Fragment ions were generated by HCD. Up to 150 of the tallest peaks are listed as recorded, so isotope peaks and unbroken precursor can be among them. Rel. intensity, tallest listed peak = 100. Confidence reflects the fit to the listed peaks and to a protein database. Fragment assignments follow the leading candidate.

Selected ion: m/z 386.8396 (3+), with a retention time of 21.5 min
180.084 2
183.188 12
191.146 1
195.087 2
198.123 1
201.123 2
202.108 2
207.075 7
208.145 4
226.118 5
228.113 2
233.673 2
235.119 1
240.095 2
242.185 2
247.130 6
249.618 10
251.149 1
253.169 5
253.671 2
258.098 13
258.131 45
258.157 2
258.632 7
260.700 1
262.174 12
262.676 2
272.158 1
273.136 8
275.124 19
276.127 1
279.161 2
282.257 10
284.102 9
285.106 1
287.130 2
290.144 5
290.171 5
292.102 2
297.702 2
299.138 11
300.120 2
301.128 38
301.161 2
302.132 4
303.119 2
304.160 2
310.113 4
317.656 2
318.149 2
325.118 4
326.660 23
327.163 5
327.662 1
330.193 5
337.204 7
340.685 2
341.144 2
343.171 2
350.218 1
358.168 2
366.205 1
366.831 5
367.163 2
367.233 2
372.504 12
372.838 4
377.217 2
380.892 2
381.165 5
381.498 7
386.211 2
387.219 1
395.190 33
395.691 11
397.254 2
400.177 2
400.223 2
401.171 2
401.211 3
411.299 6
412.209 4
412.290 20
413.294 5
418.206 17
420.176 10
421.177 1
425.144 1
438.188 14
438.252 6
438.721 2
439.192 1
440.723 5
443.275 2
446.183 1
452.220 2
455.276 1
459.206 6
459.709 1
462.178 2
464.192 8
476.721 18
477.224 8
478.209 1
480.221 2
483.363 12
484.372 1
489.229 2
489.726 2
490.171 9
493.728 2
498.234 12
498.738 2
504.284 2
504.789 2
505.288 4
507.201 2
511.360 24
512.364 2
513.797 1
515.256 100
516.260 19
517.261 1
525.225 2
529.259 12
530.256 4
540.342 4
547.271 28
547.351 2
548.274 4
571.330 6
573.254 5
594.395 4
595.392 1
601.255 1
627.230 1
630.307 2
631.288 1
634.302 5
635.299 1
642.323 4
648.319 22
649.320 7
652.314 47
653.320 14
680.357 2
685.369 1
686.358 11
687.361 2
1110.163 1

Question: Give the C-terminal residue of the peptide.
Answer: Arginine, written R.

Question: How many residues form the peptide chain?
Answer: Its length is 8 residues.

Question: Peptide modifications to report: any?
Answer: Yes, it bears carbamylation on the N-terminus.

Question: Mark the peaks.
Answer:
m/z 290.144: y2
m/z 418.206: y3
m/z 515.256: y4
m/z 258.131: y4++
m/z 652.314: y5
m/z 326.660: y5++
m/z 395.190: y6++
m/z 476.721: y7++
m/z 207.075: b1
m/z 507.201: b3
m/z 498.234: y4-NH3
m/z 249.618: y4-NH3++
m/z 634.302: y5-H2O
m/z 317.656: y5-H2O++
m/z 318.149: y5-NH3++
m/z 381.165: precursor-NH3+++
m/z 341.144: int PQD
m/z 438.188: int YHH
m/z 258.632: y4++ isotope
m/z 327.163: y5++ isotope
m/z 327.662: y5++ 2nd isotope
m/z 395.691: y6++ isotope
m/z 439.192: int YHH isotope
m/z 477.224: y7++ isotope
m/z 516.260: y4 isotope
m/z 517.261: y4 2nd isotope
m/z 635.299: y5-H2O isotope
m/z 653.320: y5 isotope

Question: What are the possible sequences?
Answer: [Carbamyl]-YYHHPQDR
Probability: 99%
Alternatives: nothing close

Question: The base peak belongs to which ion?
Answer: The ion observed at m/z 515.256 is y4. It represents the last 4 residues (PQDR), charge 1+.